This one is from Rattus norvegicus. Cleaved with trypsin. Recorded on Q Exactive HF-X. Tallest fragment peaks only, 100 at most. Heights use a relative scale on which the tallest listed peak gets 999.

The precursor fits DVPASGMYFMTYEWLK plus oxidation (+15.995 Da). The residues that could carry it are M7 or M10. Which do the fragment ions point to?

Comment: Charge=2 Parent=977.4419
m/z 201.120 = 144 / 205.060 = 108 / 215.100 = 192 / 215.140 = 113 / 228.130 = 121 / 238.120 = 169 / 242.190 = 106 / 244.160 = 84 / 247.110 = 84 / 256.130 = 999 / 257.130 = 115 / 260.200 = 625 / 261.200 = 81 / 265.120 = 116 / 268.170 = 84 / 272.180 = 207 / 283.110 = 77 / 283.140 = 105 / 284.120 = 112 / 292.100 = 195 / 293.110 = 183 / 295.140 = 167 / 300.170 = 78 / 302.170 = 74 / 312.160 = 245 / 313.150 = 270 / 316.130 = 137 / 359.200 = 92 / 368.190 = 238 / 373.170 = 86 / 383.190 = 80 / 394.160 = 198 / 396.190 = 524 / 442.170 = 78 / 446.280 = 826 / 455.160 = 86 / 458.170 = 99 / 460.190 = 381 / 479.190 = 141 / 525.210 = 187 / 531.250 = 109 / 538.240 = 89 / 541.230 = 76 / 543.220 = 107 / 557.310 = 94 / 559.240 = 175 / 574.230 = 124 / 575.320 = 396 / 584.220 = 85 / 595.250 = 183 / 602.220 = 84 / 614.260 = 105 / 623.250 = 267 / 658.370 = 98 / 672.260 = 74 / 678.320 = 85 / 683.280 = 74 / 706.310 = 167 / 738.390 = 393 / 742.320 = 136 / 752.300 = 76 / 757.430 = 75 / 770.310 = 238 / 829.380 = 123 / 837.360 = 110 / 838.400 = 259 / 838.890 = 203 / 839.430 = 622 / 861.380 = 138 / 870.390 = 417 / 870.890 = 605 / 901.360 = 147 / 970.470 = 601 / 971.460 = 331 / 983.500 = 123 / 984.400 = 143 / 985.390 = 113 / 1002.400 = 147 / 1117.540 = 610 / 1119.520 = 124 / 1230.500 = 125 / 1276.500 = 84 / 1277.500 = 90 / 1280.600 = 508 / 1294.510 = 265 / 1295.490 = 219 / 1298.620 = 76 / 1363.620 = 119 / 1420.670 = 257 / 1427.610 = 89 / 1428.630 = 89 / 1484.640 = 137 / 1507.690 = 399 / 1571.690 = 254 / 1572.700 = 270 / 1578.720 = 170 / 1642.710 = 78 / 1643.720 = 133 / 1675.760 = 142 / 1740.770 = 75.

Compatible with y7 at 970.470, y8 at 1117.540 and y9 at 1280.600: M7. Not compatible: M10. Localized to M7: DVPASGM(+15.99)YFMTYEWLK.

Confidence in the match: 0.99
Assigned peaks:
215.10: b2
238.12: PAS-H2O internal
256.13: PAS internal
260.20: y2
312.16: b3
313.15: PASG internal
383.19: b4
394.16: TYE internal
446.28: y3
455.16: SGM(+15.99)Y internal
479.19: YEW internal
557.31: y4-H2O
575.32: y4
623.25: PASGM(+15.99)Y internal
738.39: y5
837.36: b8
838.40: y14-CH4SO 2+
839.43: y6
861.38: y14-H2O 2+
870.39: y14 2+
870.89: y14 2+ M+1
970.47: y7
984.40: b9
1117.54: y8
1280.60: y9
1427.61: y10
1484.64: y11
1507.69: y12-CH4SO
1571.69: y12
1572.70: y12 M+1
1578.72: y13-CH4SO
1642.71: y13
1643.72: y13 M+1